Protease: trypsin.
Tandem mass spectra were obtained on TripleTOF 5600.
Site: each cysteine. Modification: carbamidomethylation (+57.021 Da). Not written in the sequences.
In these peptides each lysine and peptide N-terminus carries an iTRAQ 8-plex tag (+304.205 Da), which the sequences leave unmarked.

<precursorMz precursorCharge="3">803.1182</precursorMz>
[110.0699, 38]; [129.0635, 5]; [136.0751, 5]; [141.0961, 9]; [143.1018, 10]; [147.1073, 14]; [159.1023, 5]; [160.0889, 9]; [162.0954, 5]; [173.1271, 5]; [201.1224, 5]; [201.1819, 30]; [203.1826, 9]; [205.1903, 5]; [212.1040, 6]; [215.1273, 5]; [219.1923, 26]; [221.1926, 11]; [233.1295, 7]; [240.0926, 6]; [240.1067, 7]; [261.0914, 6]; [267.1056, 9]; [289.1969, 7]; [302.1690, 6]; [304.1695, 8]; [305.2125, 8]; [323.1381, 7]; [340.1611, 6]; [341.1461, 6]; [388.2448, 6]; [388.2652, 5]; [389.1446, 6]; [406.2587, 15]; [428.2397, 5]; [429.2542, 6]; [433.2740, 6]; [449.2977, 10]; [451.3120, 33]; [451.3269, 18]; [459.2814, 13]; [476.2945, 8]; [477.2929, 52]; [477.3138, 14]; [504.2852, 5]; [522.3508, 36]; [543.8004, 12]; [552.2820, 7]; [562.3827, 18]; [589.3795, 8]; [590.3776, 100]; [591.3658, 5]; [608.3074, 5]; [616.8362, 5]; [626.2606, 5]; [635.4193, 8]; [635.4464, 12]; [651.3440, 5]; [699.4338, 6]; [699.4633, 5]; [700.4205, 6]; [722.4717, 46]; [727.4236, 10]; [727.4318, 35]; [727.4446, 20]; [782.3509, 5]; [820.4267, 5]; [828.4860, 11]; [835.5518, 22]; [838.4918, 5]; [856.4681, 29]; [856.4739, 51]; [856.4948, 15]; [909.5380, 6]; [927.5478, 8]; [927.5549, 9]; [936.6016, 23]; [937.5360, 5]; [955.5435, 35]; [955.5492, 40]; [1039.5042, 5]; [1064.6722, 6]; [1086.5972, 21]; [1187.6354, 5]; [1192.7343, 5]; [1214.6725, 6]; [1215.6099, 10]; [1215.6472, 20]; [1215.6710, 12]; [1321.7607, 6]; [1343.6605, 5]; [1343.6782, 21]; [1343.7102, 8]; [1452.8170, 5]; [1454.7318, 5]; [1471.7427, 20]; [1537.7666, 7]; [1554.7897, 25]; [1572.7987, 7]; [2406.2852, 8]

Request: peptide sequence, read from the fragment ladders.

The neutral mass is 2406.333 Da for the 3+ precursor at m/z 803.1182.

y ions read from the C-terminal end; the starting point is water plus a proton (19.018):
y1 451.3120: +432.2942 = K(+304.21)
y2 522.3508: +71.0388 = A
y3 635.4464: +113.0956 = L/I
y4 722.4717: +87.0253 = S
y5 835.5518: +113.0801 = L/I
y6 936.6016: +101.0498 = T
y7 1064.6722: +128.0706 = Q
y8 1192.7343: +128.0621 = Q
y9 1321.7607: +129.0264 = E
y10 1452.8170: +131.0563 = M
Beyond the last y ion, up to the whole peptide (MH+): 954.52 = an unassigned stretch

b series (read from the N-terminus; start 1.007, a proton):
b1 406.2587: +405.2514 = T with the terminal +304.21
b2 477.2929: +71.0342 = A
b3 590.3776: +113.0847 = L/I
b4 727.4446: +137.0670 = H
b5 856.4739: +129.0293 = E
b6 955.5492: +99.0753 = V
b7 1086.5972: +131.0480 = M
b8 1215.6472: +129.0500 = E
b ion 1572.7987: +357.1515 = an unassigned stretch

This spectrum was matched to TAIHEVMEQQTISIAK, which has a computed mass of 2406.340 Da. Telling L from I takes more than these masses.

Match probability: 0.99
Ions assigned: immonium H (110.0699); internal IS-CO (173.1271); internal IS (201.1224); internal ME (261.0914); internal TIS (302.1690); whole tag (305.2125); b1 (406.2587); a2 (449.2977); y1 (451.3120); b2-H2O (459.2814); b2 (477.2929); y2 (522.3508); b7^2 (543.8004); a3 (562.3827); b3 (590.3776); y3 (635.4464); y4 (722.4717); b4 (727.4446); a5 (828.4860); y5 (835.5518); b5 (856.4739); a6 (927.5549); y6 (936.6016); b6-H2O (937.5360); b6 (955.5492); y7 (1064.6722); b7 (1086.5972); a8 (1187.6354); y8 (1192.7343); b8 (1215.6472); y9 (1321.7607); b9 (1343.6782); y10 (1452.8170); b10-NH3 (1454.7318); b10 (1471.7427); b11-H2O (1554.7897); b11 (1572.7987)